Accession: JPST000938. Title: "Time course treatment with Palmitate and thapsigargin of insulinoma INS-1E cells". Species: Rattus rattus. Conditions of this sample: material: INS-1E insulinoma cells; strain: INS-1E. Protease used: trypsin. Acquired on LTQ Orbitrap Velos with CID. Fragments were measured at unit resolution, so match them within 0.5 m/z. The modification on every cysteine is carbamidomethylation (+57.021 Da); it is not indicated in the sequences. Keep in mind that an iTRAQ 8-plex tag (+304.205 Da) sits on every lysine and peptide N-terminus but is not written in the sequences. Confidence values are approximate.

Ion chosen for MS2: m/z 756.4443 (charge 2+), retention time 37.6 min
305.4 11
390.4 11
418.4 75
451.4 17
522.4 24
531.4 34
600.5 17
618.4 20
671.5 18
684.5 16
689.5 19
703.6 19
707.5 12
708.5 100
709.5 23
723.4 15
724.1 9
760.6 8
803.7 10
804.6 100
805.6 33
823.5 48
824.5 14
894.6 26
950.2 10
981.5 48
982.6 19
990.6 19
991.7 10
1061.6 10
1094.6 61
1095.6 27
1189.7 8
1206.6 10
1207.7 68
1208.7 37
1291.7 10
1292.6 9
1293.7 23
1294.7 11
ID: ILSAN(deam)GEAK (98%)
Modified residues: deamidation on N5; Theoretical neutral mass: 1510.8816 Da; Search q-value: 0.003
Peak annotations: 451.4 [y1], 522.4 [y2], 708.5 [y4], 823.5 [y5], 894.6 [y6], 981.5 [y7], 1094.6 [y8], 418.4 [b1], 531.4 [b2], 618.4 [b3], 689.5 [b4], 804.6 [b5], 990.6 [b7], 1061.6 [b8], 600.5 [b3-H2O], 671.5 [b4-H2O], 390.4 [a1], 709.5 [y4 13C], 805.6 [b5 13C], 824.5 [y5 13C], 982.6 [y7 13C], 991.7 [b7 13C], 1095.6 [y8 13C]